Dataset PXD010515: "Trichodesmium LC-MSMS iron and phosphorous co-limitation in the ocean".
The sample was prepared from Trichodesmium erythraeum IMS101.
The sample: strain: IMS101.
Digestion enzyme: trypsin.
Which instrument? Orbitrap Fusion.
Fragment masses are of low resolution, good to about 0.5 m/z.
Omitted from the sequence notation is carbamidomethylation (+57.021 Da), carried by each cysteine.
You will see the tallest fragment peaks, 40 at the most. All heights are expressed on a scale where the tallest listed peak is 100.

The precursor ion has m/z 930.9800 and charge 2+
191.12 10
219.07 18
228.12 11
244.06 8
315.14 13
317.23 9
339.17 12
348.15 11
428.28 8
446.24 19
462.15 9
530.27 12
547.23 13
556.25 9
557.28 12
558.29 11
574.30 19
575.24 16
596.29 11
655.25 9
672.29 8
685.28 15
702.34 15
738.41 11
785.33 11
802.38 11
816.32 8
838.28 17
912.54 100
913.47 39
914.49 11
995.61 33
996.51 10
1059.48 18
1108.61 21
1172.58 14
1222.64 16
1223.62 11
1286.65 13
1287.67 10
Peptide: FAENLNLM[+15.9949]PLQQEGLK
Probability: 99%
Elemental formula: C82H133N21O26S
Precursor error: +0.2 ppm
Matched intensity: 65%
From protein: Squalene-hopene cyclase (Tery_0727, Q118B5)
Residues: 225-240
Neutral mass: 1859.945 Da
Fragment matches:
a2	191.12
b2	219.07
y3	317.23
b3	348.15
y4-H2O	428.28
y4	446.24
b4	462.15
y9++	530.27
a5	547.23
y5-H2O	556.25
b5-H2O or y5-NH3	557.28
y5	574.30
b5	575.24
b6-NH3	672.29
y6-NH3	685.28
y6	702.34
b7-NH3	785.33
b7	802.38
y8	912.54
y8 isotope	913.47
y9	1059.48
y10	1172.58
y11	1286.65